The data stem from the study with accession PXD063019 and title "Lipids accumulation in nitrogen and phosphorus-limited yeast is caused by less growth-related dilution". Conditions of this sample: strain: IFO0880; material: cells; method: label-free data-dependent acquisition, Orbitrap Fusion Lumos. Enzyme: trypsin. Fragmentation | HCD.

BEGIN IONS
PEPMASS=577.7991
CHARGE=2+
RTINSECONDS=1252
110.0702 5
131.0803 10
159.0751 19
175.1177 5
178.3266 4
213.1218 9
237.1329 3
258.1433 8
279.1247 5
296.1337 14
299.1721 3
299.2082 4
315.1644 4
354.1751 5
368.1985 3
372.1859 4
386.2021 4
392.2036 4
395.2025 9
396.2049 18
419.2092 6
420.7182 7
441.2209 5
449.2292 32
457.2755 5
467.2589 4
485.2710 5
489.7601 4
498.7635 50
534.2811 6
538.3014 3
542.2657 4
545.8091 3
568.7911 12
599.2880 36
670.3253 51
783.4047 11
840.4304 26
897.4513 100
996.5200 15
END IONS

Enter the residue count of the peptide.
Its length is 12 residues.

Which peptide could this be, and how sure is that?
SAVGGLAGTHER
Match probability: 0.99

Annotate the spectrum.
imm. H = 110.0702, a2 = 131.0803, b2 = 159.0751, y1 = 175.1177, b3 = 258.1433, internal-GTH = 296.1337, internal-GGLA = 299.1721, b4 = 315.1644, b5-H2O = 354.1751, b5 = 372.1859, y7++ = 392.2036, y8++ = 420.7182, y3 = 441.2209, y9++ = 449.2292, a6 = 457.2755, b6-H2O = 467.2589, b6 = 485.2710, y10-H2O++ = 489.7601, y10++ = 498.7635, y11++ = 534.2811, b7-H2O = 538.3014, y4 = 542.2657, parent-H2O++ = 568.7911, y5 = 599.2880, y6 = 670.3253, y7 = 783.4047, y8 = 840.4304, y9 = 897.4513, y10 = 996.5200

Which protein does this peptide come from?
BY PROTMAP: gi|472582342|gb|EMS20034.1| R3H domain containing protein [Rhodosporidium toruloides NP11] gi|647400247|emb|CDR45534.1| RHTO0S11e01728g1_1 [Rhodosporidium toruloides] (FGENESH: predicted gene_3.61, A0A0K3C7Q6, Rhodotorula toruloides), residues 573 to 584; it is shared, with other genes numbering 1.

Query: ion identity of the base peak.
The signal at m/z 897.4513 is annotated y9: the last 9 residues (GGLAGTHER), charge 1+.